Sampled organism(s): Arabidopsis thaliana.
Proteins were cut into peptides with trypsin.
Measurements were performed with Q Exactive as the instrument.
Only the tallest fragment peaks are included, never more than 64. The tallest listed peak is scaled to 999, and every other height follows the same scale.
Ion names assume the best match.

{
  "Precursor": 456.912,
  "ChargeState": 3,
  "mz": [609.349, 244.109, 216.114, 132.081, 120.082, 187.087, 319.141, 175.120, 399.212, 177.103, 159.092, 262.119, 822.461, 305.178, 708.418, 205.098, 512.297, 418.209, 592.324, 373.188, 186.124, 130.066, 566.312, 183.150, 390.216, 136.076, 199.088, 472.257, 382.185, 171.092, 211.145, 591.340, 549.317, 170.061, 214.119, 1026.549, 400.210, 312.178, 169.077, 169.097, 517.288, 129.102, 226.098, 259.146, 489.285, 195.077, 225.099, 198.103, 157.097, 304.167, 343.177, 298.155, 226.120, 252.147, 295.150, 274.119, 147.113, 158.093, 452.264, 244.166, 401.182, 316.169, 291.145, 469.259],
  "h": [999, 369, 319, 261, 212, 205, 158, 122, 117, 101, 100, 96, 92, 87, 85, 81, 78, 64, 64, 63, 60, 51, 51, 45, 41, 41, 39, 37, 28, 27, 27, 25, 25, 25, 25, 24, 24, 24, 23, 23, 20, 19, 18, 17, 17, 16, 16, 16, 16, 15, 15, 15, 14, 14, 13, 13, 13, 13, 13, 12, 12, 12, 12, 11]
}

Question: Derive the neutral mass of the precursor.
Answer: 1367.714 Da; that is (m/z − 1.00728) times 3.

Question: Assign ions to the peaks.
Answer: 175.120 -> y1 +R | 312.178 -> y2 +H | 399.212 -> y3 +S | 512.297 -> y4 +I | 609.349 -> y5 +P | 305.178 -> y5++ | 708.418 -> y6 +V | 822.461 -> y7 +N | 1026.549 -> y9 +GF | 244.109 -> b2 +GW | 343.177 -> b3 +V | 158.093 -> y1-NH3 | 295.150 -> y2-NH3 | 591.340 -> y5-H2O | 592.324 -> y5-NH3 | 226.098 -> b2-H2O | 382.185 -> b4-H2O | 216.114 -> a2 | 129.102 -> internal VG-CO | 157.097 -> internal VG | 177.103 -> internal GF-CO | 183.150 -> internal PI-CO | 186.124 -> internal NV-CO | 205.098 -> internal GF | 211.145 -> internal PI | 214.119 -> internal NV | 225.099 -> internal SH | 262.119 -> internal FN | 304.167 -> internal VGF | 319.141 -> internal GFN | 418.209 -> internal VGFN | 120.082 -> immonium F | 159.092 -> immonium W

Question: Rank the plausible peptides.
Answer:
  GWVGFNVPISHR | near certain, 99%